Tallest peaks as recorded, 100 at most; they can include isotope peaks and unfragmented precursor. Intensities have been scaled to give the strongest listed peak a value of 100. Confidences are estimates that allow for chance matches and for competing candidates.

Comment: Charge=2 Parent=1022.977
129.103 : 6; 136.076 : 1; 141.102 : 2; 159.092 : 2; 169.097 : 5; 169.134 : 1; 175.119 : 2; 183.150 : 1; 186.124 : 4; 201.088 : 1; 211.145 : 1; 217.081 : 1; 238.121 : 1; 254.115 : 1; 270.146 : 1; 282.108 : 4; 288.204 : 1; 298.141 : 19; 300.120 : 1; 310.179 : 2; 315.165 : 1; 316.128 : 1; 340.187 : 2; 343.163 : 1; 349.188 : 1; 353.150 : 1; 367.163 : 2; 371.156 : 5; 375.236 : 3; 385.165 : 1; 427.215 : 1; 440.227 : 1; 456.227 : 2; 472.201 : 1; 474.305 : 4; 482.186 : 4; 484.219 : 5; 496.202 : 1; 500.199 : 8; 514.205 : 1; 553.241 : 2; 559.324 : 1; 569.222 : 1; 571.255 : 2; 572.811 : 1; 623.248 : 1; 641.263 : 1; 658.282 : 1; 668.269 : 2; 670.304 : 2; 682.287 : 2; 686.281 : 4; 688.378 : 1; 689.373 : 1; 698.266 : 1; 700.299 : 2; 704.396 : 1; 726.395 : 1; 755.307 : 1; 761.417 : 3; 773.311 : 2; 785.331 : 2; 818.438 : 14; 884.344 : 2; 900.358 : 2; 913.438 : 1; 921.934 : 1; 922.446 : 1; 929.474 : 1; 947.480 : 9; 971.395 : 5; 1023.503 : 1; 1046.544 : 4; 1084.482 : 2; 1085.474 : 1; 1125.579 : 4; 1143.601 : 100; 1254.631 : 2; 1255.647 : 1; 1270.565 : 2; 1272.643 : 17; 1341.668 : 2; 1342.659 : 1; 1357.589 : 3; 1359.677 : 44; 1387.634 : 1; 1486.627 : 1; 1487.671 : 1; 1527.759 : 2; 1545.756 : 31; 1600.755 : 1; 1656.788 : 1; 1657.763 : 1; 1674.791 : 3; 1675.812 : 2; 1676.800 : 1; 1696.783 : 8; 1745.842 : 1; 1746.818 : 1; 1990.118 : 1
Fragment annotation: 175.119 y1 +R | 288.204 y2 +L | 375.236 y3 +S | 474.305 y4 +V | 704.396 y6 +TE | 761.417 y7 +G | 818.438 y8 +G | 947.480 y9 +E | 1046.544 y10 +V | 1143.601 y11 +P | 1272.643 y12 +E | 1359.677 y13 +S | 1545.756 y14 +W | 1674.791 y15 +E | 1745.842 y16 +A | 300.120 b3 +DSP | 371.156 b4 +A | 500.199 b5 +E | 686.281 b6 +W | 773.311 b7 +S | 929.474 y9-H2O | 1254.631 y12-H2O | 1341.668 y13-H2O | 1527.759 y14-H2O | 1656.788 y15-H2O | 1657.763 y15-NH3 | 913.438 y17-NH3^2+ | 282.108 b3-H2O | 353.150 b4-H2O | 482.186 b5-H2O | 668.269 b6-H2O | 755.307 b7-H2O | 884.344 b8-H2O | 343.163 a4 | 472.201 a5 | 658.282 a6 | 141.102 PA-CO internal | 169.097 PA internal | 201.088 AE internal | 217.081 SE internal | 298.141 PAE internal | 316.128 EW internal | 484.219 PAEW internal | 571.255 PAEWS internal | 700.299 PAEWSE internal | 159.092 Imm-W
Proposed peptide: DSPAEWSEPVEGGTEVSLR
Match confidence: 0.99
Elemental formula: C87H133N23O34
Calculated monoisotopic mass: 2043.9385 Da
Neutral mass: 2043.939 Da
Stretches of unproven order: D1-P3, T14-E15

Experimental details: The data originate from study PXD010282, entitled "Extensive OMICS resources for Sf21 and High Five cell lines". The study covers Spodoptera frugiperda and Trichoplusia ni. Recorded for this sample: strain: High Five; material: cells; extract: tryptic peptides, high pH reversed-phase prefractionated; method: MaxQuant Andromeda peak list, HCD FTMS. Proteolytic enzyme: trypsin. Fragment m/z values are singly charged equivalents where a charge could be assigned, and as recorded otherwise.